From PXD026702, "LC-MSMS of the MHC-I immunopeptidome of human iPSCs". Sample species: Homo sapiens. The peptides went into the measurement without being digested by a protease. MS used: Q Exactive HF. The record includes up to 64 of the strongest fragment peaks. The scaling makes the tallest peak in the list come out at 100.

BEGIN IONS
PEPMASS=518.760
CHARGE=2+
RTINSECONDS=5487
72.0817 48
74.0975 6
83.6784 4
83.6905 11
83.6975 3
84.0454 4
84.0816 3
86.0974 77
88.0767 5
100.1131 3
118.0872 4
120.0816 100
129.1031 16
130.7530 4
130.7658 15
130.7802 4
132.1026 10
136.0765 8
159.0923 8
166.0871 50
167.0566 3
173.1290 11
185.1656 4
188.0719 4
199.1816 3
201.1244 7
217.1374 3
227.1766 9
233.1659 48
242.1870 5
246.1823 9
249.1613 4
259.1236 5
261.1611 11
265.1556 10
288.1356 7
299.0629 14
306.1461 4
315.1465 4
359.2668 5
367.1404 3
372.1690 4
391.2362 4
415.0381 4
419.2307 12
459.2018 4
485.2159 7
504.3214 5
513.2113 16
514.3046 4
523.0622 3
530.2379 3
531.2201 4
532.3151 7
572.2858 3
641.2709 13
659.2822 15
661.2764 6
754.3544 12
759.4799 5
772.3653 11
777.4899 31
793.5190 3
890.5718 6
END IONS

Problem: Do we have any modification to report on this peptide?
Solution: Yes, record carbamidomethylation on C3.

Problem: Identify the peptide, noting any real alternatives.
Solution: {"QIC[Carbamidomethyl]GAEIFV": 0.90}

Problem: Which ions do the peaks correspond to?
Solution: 118.0872 y1 | 265.1556 y2 | 459.2018 b4 | 530.2379 b5 | 659.2822 b6 | 772.3653 b7 | 513.2113 b5-NH3 | 641.2709 b6-H2O | 754.3544 b7-H2O | 233.1659 int. IF-CO | 261.1611 int. IF | 72.0817 Imm-V | 84.0454 Imm-E-H2O | 86.0974 Imm-L/I | 120.0816 Imm-F

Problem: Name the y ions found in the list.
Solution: y1 and y2.

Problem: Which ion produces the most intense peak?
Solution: The ion Imm-F gives the peak at m/z 120.0816; it corresponds to the immonium ion of phenylalanine.

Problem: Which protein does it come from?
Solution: Interleukin-12 receptor subunit beta-2 (IL12RB2, Q99665), residues 112 to 120.

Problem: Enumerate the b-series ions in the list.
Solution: b4, b5, b6 and b7.